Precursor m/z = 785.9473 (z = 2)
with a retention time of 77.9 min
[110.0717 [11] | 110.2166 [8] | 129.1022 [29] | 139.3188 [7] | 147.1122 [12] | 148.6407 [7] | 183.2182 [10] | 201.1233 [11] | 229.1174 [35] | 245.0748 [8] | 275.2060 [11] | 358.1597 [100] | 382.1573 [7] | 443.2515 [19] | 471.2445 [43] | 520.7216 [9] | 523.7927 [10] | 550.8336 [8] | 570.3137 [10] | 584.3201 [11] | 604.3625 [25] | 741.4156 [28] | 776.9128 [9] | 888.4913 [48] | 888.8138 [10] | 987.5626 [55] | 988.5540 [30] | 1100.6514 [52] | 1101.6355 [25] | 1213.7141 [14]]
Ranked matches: {"IDEIIVFHSLEKK": "secure"}
Theoretical neutral mass: 1569.8766 Da
Share of listed intensity explained: 79%
Order not fixed by the main ion series: I1-D2, S9-E11
Identified fragments: 358.16 b3, 987.56 y8, 1100.65 y9, 888.49 y7, 471.24 b4, 229.12 b2, 129.10 y1-H2O, 741.42 y6, 604.36 y5, 443.25 a4, 1213.71 y10, 147.11 y1, 201.12 a2, 110.07 Imm-H, 584.32 b5, 275.21 y2, 245.07 internal DE, 550.83 y9++

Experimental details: The origin of the sample is Bacillus atrophaeus ATCC 9372. Protein digestion was performed with trypsin. The data come from Q Exactive HF.